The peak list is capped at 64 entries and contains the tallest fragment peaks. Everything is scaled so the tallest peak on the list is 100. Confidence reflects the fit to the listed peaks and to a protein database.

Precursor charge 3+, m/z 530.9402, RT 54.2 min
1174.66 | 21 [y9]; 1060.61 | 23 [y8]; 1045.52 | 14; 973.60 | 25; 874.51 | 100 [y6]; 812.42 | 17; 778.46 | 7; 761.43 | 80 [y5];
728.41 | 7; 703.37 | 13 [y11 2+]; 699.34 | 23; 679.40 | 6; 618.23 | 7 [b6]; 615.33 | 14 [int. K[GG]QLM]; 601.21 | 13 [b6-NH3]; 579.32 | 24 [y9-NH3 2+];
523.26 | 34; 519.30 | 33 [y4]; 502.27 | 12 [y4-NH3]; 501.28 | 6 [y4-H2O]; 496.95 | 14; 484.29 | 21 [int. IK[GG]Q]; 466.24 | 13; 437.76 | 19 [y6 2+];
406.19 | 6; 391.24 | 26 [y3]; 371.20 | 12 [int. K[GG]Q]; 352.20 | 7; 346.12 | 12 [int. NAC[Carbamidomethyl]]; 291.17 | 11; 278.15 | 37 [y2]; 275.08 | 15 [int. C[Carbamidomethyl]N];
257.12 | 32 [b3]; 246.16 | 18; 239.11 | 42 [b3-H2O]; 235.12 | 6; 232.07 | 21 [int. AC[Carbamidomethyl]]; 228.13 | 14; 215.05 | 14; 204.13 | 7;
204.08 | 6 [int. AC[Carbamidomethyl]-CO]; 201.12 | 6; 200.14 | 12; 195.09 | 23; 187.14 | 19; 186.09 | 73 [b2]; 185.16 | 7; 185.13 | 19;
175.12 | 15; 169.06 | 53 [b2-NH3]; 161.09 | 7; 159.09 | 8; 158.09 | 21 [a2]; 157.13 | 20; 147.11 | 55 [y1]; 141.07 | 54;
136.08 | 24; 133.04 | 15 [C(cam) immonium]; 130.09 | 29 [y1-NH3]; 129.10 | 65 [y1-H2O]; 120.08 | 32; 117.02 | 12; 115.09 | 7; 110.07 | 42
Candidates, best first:
- ANAC[Carbamidomethyl]NSVIK[GG]QLMK [confident]
Modifications: carbamidomethylation on C4 and a diglycine remnant of ubiquitin on K9
Chemical formula: C65H115N21O21S2
Calculated mass: 1589.8018 Da
Error: -1.9 ppm
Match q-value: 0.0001
Protein: Sarcoplasmic/endoplasmic reticulum calcium ATPase 2 (Atp2a2, O55143)
Residues the ladder does not order: A1-N2

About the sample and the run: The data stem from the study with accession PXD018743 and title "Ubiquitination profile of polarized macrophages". Species sampled: Mus musculus. Sample conditions: material: macrophages; treatment: interleukin-4; extract: K-ε-GG ubiquitin remnant peptide enrichment. The digesting enzyme was trypsin. Fragmentation by HCD; spectra measured on Q Exactive.